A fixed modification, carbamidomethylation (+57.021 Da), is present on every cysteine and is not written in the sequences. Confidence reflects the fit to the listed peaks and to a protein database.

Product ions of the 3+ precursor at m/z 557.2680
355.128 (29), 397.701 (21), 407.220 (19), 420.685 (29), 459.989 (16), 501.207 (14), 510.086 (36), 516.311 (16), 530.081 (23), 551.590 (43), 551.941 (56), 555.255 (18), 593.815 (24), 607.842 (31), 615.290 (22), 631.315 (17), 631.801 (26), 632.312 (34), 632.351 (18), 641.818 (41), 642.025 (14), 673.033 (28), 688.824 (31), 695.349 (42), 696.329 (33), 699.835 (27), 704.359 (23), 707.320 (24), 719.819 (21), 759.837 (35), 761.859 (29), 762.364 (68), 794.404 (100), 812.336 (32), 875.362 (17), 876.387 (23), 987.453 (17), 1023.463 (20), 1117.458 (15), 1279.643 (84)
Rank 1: FDQQKNDYDQLQK
Chance of being right: 99%
Modifications: none; Elemental formula: C72H108N20O26; Precursor error: +4.7 ppm; Backbone bonds with an ion: 6 of 12; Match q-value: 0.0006; Precursor neutral mass: 1668.782 Da
Fragment annotation: 516.311 [y4], 794.404 [y6], 397.701 [y6^2], 1023.463 [y8], 1279.643 [y10], 704.359 [y11^2], 761.859 [y12^2], 876.387 [b7], 631.315 [y10-H2O^2], 631.801 [y10-NH3^2], 695.349 [y11-H2O^2], 501.207 [b4-H2O], 551.590 [prec-NH3^3]

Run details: The digest was prepared with trypsin. Note that the instrument was Q Exactive.